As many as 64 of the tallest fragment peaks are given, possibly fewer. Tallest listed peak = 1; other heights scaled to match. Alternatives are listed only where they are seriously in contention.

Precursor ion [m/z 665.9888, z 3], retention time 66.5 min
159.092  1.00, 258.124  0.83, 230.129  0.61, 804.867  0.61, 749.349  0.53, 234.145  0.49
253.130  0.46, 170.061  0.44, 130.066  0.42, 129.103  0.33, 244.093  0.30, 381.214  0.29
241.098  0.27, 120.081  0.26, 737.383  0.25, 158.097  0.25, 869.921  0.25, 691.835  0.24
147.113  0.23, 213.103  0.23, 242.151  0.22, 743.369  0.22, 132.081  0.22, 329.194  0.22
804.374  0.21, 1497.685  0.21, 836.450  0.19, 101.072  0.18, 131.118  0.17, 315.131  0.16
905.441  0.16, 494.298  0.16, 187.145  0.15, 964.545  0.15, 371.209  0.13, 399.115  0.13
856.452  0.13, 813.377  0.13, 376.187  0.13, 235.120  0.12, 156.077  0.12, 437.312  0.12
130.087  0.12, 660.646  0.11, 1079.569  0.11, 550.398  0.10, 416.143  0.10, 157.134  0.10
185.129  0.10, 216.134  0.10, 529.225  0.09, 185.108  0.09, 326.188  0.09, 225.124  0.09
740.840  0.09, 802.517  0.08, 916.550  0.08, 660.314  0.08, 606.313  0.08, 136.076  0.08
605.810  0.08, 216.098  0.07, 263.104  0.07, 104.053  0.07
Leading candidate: WALQN[Deamidated]GDMDKVNELFSK
P(correct): 99%
Molecular formula: C88H134N22O29S; Intensity explained: 66%; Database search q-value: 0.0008; Source protein: Myotrophin-like (LOC116286781, A0A6P8GY91); Position in protein: 7-23; Residues the ladder does not order: G6-D7, N12-E13
Fragment matches:
147.11	y1
234.15	y2
381.21	y3
494.30	y4
737.38	y6
836.45	y7
964.55	y8
1079.57	y9
605.81	y10^2+
691.84	y12^2+
1497.69	y13
749.35	y13^2+
813.38	y14^2+
869.92	y15^2+
905.44	y16^2+
258.12	b2
371.21	b3
129.10	y1-18
130.09	y1-17
216.13	y2-18
606.31	y5-17
740.84	y13-17^2+
804.37	y14-18^2+
804.87	y14-17^2+
230.13	a2
660.31	precursor-17^3+
157.13	int AL-28
185.13	int AL
216.10	int QN[Deamidated]-28
242.15	int LQ
244.09	int QN[Deamidated]
416.14	int QN[Deamidated]GD
101.07	immonium Q
104.05	immonium M
120.08	immonium F
159.09	immonium W
660.65	precursor-17^3+ 13C

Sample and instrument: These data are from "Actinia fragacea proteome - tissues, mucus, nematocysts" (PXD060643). Sample from Actinia fragacea. Conditions of this sample: extract: SDT buffer protein extract, trypsin digest. Protein digestion was performed with trypsin. Acquisition: HCD on Q Exactive HF.